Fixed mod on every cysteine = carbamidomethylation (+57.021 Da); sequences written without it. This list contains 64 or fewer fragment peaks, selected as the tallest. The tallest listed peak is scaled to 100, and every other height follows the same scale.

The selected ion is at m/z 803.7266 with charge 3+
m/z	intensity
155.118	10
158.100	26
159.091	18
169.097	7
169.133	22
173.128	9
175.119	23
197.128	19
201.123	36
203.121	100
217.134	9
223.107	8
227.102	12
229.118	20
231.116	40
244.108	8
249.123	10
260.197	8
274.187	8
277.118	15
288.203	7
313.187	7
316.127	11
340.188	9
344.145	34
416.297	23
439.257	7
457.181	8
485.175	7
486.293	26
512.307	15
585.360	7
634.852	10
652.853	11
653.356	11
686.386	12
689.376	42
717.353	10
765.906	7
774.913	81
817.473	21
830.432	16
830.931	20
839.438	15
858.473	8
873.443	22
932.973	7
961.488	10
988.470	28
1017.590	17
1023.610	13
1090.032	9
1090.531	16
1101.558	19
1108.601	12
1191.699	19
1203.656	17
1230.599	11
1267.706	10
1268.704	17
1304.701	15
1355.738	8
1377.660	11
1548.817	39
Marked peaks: 175.119 y1; 274.187 y2; 689.376 y7; 817.473 y8; 1017.590 y10; 1203.656 y12; 1304.701 y13; 652.853 y13++; 1548.817 y15; 774.913 y15++; 839.438 y16++; 1090.032 y21++; 231.116 b2; 765.906 y15-H2O++; 830.432 y16-H2O++; 203.121 a2; 173.128 int. SL-CO; 201.123 int. SL; 227.102 int. EP; 244.108 int. GW; 249.123 int. FT; 316.127 int. WE; 159.091 W immonium; 653.356 y13++ isotope; 830.931 y16-H2O++ isotope; 1090.531 y21++ isotope
Proposed peptides:
* MVSGNGWEPFTGESLKGGGMLVR, strong
PTMs: none | Theoretical neutral mass: 2408.1617 Da | Precursor mass error: -1.5 ppm | Bonds covered: 10 of 22 | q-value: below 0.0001 | Protein: LysM domain protein (SPO1062, Q5LUJ2)
Likely also present: DLDAPAPEIVVPELK (2+, m/z 803.44): 229.118 b2; 260.197 y2; 344.145 b3; 486.293 y4; 585.360 y5; 1023.610 y9; 1191.699 y11

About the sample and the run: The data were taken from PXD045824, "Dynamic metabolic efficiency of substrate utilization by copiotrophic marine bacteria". Organisms in this study: Alteromonas macleodii and Ruegeria pomeroyi DSS-3. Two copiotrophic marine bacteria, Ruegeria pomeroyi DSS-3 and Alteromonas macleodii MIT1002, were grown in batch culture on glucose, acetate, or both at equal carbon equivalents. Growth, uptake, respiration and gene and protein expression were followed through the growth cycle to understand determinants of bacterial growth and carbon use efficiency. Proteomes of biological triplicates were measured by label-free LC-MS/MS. The sample: strain: DSS-3; material: cells; medium: glucose + acetate. Proteolytic enzyme: trypsin. MS instrument: Orbitrap Fusion.